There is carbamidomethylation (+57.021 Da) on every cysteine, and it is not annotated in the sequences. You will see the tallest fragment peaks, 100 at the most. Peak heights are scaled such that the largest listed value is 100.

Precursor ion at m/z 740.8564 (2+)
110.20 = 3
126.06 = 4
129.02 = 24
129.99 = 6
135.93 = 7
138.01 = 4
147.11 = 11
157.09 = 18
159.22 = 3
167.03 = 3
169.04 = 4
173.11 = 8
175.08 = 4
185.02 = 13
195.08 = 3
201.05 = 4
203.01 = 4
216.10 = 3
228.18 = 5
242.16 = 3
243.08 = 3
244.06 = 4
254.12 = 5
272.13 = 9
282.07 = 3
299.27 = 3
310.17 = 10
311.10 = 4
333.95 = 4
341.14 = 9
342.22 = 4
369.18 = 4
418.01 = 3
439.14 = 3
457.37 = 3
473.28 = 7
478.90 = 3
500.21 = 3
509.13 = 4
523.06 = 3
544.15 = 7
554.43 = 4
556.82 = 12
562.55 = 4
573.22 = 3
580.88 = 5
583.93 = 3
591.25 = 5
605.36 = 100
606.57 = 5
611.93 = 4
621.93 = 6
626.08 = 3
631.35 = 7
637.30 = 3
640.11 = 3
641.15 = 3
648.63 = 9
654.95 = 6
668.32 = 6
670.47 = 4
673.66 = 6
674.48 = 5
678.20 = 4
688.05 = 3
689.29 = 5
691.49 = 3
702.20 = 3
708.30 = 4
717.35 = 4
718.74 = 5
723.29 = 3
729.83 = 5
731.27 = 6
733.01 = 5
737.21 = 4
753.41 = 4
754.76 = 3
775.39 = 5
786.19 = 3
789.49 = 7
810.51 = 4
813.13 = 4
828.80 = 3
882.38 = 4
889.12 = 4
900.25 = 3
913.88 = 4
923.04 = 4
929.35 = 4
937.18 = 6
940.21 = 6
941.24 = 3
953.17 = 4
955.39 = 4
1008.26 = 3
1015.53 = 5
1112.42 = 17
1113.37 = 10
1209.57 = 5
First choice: SPSPPSQQQAYYK
Chance of being right: 0.99
Other contenders: -
Chemical formula: C66H97N17O22
Error: -0.8 ppm
Matched intensity: 47%
Cleavages seen: 8 of 12
Species: Drosophila melanogaster
Precursor neutral mass: 1479.698 Da
Residues the ladder does not order: S1-P2, S6-Q9
Marked peaks:
y1-H2O: 129.02
Imm-Y: 135.93
y1: 147.11
a2: 157.09
b2-H2O: 167.03
b2: 185.02
a3: 244.06
b3-H2O: 254.12
b3: 272.13
y2: 310.17
a4: 341.14
b4: 369.18
y3: 473.28
y4: 544.15
y9++: 556.82
y10++: 605.36
y11++: 648.63
y8: 1015.53
y9: 1112.42
y9 isotope: 1113.37
y10: 1209.57

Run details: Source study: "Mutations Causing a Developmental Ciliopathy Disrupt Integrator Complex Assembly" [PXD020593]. Species in the dataset: Drosophila melanogaster and Homo sapiens. The sample: strain: S2. Enzyme: trypsin. The peptides were measured on Orbitrap Fusion. Fragments were measured at unit resolution, so match them within 0.5 m/z.